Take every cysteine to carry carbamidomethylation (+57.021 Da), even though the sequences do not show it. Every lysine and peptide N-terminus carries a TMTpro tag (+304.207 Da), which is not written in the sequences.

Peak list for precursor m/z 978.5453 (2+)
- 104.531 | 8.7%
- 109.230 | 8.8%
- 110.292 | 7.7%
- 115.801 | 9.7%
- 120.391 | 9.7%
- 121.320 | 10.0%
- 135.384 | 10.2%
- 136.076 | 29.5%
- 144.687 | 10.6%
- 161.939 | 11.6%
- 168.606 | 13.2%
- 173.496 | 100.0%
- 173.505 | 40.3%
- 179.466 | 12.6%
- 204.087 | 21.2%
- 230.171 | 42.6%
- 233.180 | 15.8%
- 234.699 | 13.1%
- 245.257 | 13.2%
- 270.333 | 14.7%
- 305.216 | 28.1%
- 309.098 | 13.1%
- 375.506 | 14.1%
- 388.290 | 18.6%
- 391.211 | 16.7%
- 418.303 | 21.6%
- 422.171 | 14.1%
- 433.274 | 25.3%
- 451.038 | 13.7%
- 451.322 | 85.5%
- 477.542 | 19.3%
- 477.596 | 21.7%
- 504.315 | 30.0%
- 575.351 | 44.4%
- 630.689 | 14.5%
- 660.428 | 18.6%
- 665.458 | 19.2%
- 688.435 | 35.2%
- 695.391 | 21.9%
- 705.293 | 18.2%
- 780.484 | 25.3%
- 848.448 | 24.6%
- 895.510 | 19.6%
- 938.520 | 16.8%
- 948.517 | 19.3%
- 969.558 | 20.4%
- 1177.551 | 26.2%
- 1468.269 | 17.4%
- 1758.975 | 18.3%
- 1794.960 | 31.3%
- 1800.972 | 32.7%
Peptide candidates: {"QAAIMELDDTLK": "90%"}
Formula: C73[13C]14H148N16[15N]4O27S
Monoisotopic mass: 1955.0895 Da
Precursor mass error: -6.9 ppm
Cleavage: one end was not made by the enzyme
Residues whose order the peaks leave open: M5-E6, T10-L11
What each peak is:
- 104.531 | 8.7% [?]
- 109.230 | 8.8% [?]
- 110.292 | 7.7% [?]
- 115.801 | 9.7% [?]
- 120.391 | 9.7% [?]
- 121.320 | 10.0% [?]
- 135.384 | 10.2% [?]
- 136.076 | 29.5% [?]
- 144.687 | 10.6% [?]
- 161.939 | 11.6% [?]
- 168.606 | 13.2% [?]
- 173.496 | 100.0% [?]
- 173.505 | 40.3% [?]
- 179.466 | 12.6% [?]
- 204.087 | 21.2% [?]
- 230.171 | 42.6% [?]
- 233.180 | 15.8% [?]
- 234.699 | 13.1% [?]
- 245.257 | 13.2% [?]
- 270.333 | 14.7% [?]
- 305.216 | 28.1% [whole tag]
- 309.098 | 13.1% [?]
- 375.506 | 14.1% [?]
- 388.290 | 18.6% [?]
- 391.211 | 16.7% [?]
- 418.303 | 21.6% [?]
- 422.171 | 14.1% [?]
- 433.274 | 25.3% [b1]
- 451.038 | 13.7% [?]
- 451.322 | 85.5% [y1]
- 477.542 | 19.3% [?]
- 477.596 | 21.7% [?]
- 504.315 | 30.0% [b2]
- 575.351 | 44.4% [b3]
- 630.689 | 14.5% [?]
- 660.428 | 18.6% [?]
- 665.458 | 19.2% [y3]
- 688.435 | 35.2% [b4]
- 695.391 | 21.9% [?]
- 705.293 | 18.2% [?]
- 780.484 | 25.3% [y4]
- 848.448 | 24.6% [?]
- 895.510 | 19.6% [y5]
- 938.520 | 16.8% [?]
- 948.517 | 19.3% [b6]
- 969.558 | 20.4% [p-H2O++]
- 1177.551 | 26.2% [?]
- 1468.269 | 17.4% [?]
- 1758.975 | 18.3% [?]
- 1794.960 | 31.3% [?]
- 1800.972 | 32.7% [?]

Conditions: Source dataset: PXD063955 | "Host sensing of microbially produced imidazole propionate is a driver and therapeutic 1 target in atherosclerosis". The sample was sourced from Mus musculus. Proteins were proteolysed with trypsin. Acquisition: HCD on Orbitrap Fusion.